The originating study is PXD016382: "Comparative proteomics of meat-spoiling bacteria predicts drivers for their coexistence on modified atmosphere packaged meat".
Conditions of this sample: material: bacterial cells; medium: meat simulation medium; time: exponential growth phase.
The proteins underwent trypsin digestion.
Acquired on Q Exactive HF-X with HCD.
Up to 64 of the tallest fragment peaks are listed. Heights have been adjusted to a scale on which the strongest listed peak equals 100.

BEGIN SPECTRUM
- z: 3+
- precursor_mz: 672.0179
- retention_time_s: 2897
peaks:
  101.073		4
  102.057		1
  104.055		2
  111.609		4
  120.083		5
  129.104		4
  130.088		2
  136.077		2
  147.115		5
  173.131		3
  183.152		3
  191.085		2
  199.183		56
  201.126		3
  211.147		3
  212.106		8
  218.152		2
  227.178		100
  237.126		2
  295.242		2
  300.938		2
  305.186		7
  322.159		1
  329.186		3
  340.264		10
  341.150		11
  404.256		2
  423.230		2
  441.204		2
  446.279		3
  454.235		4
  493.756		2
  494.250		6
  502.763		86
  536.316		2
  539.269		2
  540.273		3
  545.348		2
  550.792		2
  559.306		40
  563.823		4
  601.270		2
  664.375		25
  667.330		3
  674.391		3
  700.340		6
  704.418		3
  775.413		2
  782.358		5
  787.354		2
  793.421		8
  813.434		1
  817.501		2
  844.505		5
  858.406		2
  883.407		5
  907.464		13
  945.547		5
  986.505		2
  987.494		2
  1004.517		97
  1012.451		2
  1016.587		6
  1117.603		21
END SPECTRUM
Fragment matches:
ion	m/z
y1	147.115
y8	782.358
y9	883.407
imm F	120.083
imm Q	101.073
y1-H2O	129.104
a2	183.152
b2	211.147
b7	704.418
y7	667.330
y1-NH3	130.088
y5	539.269
imm M	104.055
y10	1012.451
b8	817.501
imm E	102.057
Plausible peptides:
#1 IPLSHGVLGQETN[+0.9840]GAGGMFK (confidence 90%)
Monoisotopic mass: 2012.9990 Da
Precursor error: +16.3 ppm
Observed mass: 2013.032 Da
Residues the ladder does not order: I1-P2, L3-V7, G9-Q10, G14-A15, G16-F19